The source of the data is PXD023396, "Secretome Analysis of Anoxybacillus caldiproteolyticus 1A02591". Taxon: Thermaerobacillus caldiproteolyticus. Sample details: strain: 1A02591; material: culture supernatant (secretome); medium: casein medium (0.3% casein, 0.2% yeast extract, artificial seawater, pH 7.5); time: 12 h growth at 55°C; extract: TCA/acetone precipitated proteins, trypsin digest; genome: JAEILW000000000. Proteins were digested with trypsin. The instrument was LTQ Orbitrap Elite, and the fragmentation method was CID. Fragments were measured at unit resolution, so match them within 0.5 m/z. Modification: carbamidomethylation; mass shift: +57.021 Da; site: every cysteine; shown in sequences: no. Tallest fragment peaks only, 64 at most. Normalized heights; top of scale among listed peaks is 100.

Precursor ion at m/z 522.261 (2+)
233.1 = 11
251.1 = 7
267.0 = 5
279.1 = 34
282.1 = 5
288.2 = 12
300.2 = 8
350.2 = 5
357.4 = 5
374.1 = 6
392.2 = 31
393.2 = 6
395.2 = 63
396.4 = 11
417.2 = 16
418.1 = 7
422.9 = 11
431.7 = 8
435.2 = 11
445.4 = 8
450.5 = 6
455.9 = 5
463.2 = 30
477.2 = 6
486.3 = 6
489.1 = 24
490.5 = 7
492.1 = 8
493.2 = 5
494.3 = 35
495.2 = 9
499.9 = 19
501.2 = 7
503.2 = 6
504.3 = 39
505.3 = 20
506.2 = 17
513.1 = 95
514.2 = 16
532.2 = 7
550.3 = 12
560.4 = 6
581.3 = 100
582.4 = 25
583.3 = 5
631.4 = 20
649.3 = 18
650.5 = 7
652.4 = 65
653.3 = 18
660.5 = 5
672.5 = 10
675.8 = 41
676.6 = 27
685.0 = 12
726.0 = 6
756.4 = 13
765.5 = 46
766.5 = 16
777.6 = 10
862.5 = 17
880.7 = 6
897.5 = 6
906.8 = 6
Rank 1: YDLASVGRY
Confidence in the match: near certain
Modifications: none | Molecular formula: C47H70N12O15 | Calculated mass: 1042.5084 Da | Share of listed intensity explained: 60% | Bond coverage: 6 of 8 | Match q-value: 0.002 | Source protein: DNA-directed RNA polymerase subunit beta (rpoB, A0A7W0BZG7)
Peak identities: a2 at 251.1 | b2 at 279.1 | b3-H2O at 374.1 | b3 at 392.2 | b3 M+1 at 393.2 | y3 at 395.2 | a4 at 435.2 | b4 at 463.2 | y4-NH3 at 477.2 | y4 at 494.3 | y4 M+1 at 495.2 | precursor-H2O^2 at 513.1 | b5-H2O at 532.2 | b5 at 550.3 | y5 at 581.3 | y5 M+1 at 582.4 | b6-H2O at 631.4 | b6 at 649.3 | b6 M+1 at 650.5 | y6 at 652.4 | y6 M+1 at 653.3 | y7 at 765.5 | y7 M+1 at 766.5 | b8 at 862.5